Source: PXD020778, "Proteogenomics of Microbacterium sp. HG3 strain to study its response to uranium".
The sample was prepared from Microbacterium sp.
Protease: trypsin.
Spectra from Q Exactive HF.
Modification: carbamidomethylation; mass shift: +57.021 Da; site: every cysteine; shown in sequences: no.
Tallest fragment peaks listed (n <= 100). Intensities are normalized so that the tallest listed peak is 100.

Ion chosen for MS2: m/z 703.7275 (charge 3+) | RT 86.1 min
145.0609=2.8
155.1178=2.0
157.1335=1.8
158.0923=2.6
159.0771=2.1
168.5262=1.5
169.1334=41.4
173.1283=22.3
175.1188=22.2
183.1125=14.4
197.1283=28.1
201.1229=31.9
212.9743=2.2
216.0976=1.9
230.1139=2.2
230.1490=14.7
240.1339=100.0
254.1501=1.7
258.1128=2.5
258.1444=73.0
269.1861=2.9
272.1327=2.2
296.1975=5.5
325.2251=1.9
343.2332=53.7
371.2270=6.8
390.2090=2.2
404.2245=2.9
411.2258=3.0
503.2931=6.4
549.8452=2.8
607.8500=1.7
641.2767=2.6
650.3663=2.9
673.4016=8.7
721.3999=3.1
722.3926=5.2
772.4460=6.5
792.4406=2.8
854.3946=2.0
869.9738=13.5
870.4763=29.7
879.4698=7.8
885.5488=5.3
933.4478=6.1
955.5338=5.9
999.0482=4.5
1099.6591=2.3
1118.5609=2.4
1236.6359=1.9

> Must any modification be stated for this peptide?
No, there is none to report.

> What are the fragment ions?
175.1188	y(1)
390.2090	y(3)
503.2931	y(4)
673.4016	y(6)
885.5488	y(8)
549.8452	y(10) 2+
869.9738	y(16) 2+
201.1229	b(2)
258.1444	b(3)
371.2270	b(4)
158.0923	y(1)-NH3
272.1327	y(2)-NH3
183.1125	b(2)-H2O
240.1339	b(3)-H2O
173.1283	a(2)
230.1490	a(3)
343.2332	a(4)
145.0609	int(SG)
169.1334	int(PV-CO)
197.1283	int(PV)
216.0976	int(TN)
296.1975	int(PVV)
411.2258	int(PVVD)
641.2767	int(PVVDDD)

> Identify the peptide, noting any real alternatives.
1) ISGLPVVDDDGRLVGIITNR - very high

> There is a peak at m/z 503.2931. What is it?
Assignment for m/z 503.2931: y(4), i.e. the last 4 residues (ITNR), charge 1+.